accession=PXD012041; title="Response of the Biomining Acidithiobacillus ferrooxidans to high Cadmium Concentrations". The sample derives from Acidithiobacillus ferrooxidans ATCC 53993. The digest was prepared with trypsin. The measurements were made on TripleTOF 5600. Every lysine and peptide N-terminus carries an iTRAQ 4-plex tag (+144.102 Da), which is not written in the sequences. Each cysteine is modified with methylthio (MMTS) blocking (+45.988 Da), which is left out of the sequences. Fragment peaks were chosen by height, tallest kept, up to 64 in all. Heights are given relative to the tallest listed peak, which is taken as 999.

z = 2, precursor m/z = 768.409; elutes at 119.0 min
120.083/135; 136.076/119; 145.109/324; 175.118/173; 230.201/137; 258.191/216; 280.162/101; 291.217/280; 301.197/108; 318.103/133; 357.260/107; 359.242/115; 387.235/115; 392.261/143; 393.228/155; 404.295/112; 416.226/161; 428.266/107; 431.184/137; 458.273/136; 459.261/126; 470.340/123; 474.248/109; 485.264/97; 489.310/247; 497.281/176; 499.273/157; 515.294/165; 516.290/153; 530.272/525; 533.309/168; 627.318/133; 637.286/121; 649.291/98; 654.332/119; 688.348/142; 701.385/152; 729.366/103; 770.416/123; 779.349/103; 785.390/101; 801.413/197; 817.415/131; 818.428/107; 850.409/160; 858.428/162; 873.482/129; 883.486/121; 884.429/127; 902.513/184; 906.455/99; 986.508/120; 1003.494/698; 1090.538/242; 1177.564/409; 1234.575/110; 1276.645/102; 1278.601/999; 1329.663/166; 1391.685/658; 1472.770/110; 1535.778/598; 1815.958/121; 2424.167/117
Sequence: LTSSPACIVLGER (0.99)
Molecular formula: C62[13C]3H114N17[15N]O20S2
Bond coverage: 7 of 12
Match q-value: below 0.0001
From protein: Chaperone protein HtpG (htpG, B5EQZ5)
Location: 534-546
Species: Acidithiobacillus ferrooxidans
Peak assignments:
- tag ion, 145.109
- y1, 175.118
- a1, 230.201
- b1, 258.191
- b2, 359.242
- b3-18, 428.266
- b4-18, 515.294
- b4, 533.309
- b6, 701.385
- y7-18, 817.415
- y8, 906.455
- y9, 1003.494
- y10, 1090.538
- y11, 1177.564
- y12, 1278.601